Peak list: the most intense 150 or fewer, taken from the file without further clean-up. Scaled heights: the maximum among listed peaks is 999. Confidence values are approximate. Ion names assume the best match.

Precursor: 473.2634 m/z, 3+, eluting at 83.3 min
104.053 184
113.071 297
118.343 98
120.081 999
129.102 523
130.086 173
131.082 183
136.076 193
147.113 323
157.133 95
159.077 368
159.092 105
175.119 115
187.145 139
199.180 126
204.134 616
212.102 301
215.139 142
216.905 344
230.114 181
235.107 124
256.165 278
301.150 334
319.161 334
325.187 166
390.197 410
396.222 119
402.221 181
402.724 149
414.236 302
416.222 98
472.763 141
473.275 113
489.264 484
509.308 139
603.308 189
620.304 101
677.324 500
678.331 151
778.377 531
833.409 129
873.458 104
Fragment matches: y_2 at 204.13; y_8 at 778.38; y_1-18 at 129.10; y_7 at 677.32; y_5 at 489.26; y_4 at 390.20; b_2 at 159.08; b_4 at 301.15; y_3 at 319.16; y_1 at 147.11; b_5 at 414.24; b_3-18 at 212.10; AAL internal at 256.17; imm M at 104.05; a_2 at 131.08; b_3 at 230.11; y_1-17 at 130.09; y_7+i at 678.33; LT internal at 215.14; LT-28 internal at 187.15; b_6-18 at 509.31; b_5-18 at 396.22; y_9-18 at 873.46; y_6 at 620.30
Peptide candidates:
* ASAALILTGMVADGK (near certain)
Elemental formula: C61H108N16O20S; Monoisotopic mass: 1416.7647 Da; Matched intensity: 65%; Backbone bonds with an ion: 12 of 14; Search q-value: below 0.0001; Source protein: UDP-N-acetylglucosamine 1-carboxyvinyltransferase 1 (murA1, Q8DT57); Species: Streptococcus mutans; Neutral mass: 1416.768 Da; Residues the ladder does not order: A1-S2

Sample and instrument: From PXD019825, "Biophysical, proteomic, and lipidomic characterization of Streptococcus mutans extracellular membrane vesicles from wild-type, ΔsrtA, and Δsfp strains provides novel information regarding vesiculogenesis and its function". This sample is of Streptococcus mutans serotype C origin. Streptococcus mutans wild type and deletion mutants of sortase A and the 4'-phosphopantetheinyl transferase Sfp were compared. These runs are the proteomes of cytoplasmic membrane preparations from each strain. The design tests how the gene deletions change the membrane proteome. Sample details: material: cytoplasmic membrane; medium: Terleckyj defined medium; genotype: srtA deletion. Digested with trypsin. Spectrometer: Q Exactive HF.